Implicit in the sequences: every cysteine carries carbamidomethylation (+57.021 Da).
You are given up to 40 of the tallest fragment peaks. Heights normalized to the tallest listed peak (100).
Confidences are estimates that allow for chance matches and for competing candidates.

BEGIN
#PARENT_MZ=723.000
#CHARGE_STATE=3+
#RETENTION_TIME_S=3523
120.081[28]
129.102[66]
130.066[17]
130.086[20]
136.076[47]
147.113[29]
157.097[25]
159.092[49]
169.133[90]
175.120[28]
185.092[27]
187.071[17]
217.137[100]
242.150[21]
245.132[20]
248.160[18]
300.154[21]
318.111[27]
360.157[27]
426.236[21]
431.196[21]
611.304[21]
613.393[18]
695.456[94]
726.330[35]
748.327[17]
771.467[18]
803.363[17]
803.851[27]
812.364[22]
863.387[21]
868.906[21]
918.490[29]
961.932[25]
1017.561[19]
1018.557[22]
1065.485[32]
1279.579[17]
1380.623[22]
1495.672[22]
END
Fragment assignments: y1 +K 147.11, y2 +T 248.16, y5 +DFT 611.30, y6 +N[Deamidated] 726.33, y7 +H 863.39, y9 +TT 1065.49, y11 +DV 1279.58, y12 +T 1380.62, y13^2 +D 748.33, y14^2 +Q 812.36, y15^2 +L 868.91, y17^2 +DA 961.93, b2 +IM 245.13, b3 +D 360.16, b4 +A 431.20, y1-18 129.10, y1-17 130.09, y14-18^2 803.36, y14-17^2 803.85, a2 217.14, int DA 187.07, int LQ 242.15, int DAL 300.15, int MDA 318.11, immonium F 120.08
Ranking: {"IMDALQDTDVTTHN[Deamidated]DFTTK": "98%"}
Molecular formula: C91H143N23O36S; Theoretical neutral mass: 2165.9787 Da; Share of listed intensity explained: 57%; Bonds covered: 13 of 18; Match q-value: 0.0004; Protein's organism: Dicentrarchus labrax; Measured neutral mass: 2165.978 Da

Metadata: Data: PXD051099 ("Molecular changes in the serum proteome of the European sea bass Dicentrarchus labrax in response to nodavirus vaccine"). The sample was taken from Dicentrarchus labrax. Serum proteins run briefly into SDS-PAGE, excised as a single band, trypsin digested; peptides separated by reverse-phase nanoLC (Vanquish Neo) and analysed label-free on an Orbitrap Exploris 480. enzyme=trypsin. Acquisition instrument: Orbitrap Exploris 480.